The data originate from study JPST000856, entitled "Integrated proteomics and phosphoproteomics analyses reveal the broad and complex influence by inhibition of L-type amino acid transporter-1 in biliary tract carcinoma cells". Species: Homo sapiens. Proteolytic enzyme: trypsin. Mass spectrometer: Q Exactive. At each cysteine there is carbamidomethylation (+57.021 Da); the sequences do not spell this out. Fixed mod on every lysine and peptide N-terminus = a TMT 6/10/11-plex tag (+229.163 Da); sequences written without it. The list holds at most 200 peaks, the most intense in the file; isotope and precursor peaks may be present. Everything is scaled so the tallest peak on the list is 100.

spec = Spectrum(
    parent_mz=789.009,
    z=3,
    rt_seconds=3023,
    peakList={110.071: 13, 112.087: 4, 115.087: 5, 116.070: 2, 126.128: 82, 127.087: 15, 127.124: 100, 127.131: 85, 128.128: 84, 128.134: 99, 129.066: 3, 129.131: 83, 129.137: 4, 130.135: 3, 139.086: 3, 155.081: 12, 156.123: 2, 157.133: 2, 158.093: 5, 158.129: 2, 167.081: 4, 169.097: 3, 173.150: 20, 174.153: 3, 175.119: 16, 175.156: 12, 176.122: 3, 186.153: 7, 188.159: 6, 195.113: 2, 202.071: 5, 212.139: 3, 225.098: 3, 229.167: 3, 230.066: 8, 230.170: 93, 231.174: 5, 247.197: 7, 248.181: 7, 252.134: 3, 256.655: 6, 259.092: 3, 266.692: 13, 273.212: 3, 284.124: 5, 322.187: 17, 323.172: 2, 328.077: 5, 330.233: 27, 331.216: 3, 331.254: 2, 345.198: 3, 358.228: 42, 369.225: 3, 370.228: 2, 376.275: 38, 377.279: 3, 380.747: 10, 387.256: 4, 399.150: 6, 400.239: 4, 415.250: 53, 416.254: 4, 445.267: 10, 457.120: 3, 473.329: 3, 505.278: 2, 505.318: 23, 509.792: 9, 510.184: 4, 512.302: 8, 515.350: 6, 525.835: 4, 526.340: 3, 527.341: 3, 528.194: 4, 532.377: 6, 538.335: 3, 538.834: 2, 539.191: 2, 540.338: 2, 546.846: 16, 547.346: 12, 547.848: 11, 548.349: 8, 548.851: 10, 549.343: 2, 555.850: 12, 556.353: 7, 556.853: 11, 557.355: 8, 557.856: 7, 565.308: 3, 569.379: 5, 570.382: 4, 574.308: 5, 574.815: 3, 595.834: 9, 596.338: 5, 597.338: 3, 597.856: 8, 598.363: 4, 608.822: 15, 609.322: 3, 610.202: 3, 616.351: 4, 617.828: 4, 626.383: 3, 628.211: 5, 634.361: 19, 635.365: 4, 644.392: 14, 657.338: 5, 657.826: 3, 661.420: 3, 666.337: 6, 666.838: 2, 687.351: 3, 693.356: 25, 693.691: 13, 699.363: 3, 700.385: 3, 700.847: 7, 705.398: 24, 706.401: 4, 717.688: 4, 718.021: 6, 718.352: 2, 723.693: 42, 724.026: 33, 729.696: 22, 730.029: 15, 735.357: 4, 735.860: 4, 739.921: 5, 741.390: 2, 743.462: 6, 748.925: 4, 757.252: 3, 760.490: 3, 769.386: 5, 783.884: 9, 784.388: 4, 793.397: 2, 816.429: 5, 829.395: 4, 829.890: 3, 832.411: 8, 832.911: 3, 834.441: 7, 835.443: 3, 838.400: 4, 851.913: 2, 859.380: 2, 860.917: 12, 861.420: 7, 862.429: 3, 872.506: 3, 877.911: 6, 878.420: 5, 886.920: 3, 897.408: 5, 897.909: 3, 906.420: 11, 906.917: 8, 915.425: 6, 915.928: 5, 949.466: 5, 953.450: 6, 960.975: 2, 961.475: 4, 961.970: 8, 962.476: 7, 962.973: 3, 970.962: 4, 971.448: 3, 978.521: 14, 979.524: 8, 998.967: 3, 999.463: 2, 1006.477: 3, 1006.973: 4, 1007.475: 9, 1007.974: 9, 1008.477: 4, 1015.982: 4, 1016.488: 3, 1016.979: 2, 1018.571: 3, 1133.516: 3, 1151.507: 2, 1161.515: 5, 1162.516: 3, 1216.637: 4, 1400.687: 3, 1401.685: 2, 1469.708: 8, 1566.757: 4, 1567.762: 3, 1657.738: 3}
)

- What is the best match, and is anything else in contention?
  QGPPCS(+79.97)DS(+79.97)EEEVERK
Assignment confidence: 99%

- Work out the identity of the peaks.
  376.275 -> y1; 532.377 -> y2; 266.692 -> y2^2; 661.420 -> y3; 331.216 -> y3^2; 760.490 -> y4; 380.747 -> y4^2; 445.267 -> y5^2; 1018.571 -> y6; 509.792 -> y6^2; 574.308 -> y7^2; 358.228 -> b1; 415.250 -> b2; 512.302 -> b3; 769.386 -> b5; 515.350 -> y2-NH3; 644.392 -> y3-NH3; 743.462 -> y4-NH3; 872.506 -> y5-NH3; 565.308 -> y7-H2O^2; 1216.637 -> y8-H3PO4; 608.822 -> y8-H3PO4^2; 666.337 -> y9-H3PO4^2; 838.400 -> b6-H3PO4; 330.233 -> a1; 387.256 -> a2; 741.390 -> a5; 252.134 -> internal-GPP; 112.087 -> Imm-R-NH3; 230.170 -> cleaved tag; 126.128 -> reporter ion; 127.124 -> reporter ion; 127.131 -> reporter ion; 128.128 -> reporter ion; 128.134 -> reporter ion; 129.131 -> reporter ion; 129.137 -> reporter ion; 130.135 -> reporter ion; 231.174 -> cleaved tag+i; 377.279 -> y1+i; 416.254 -> b2+i; 574.815 -> y7^2+i; 609.322 -> y8-H3PO4^2+i; 666.838 -> y9-H3PO4^2+i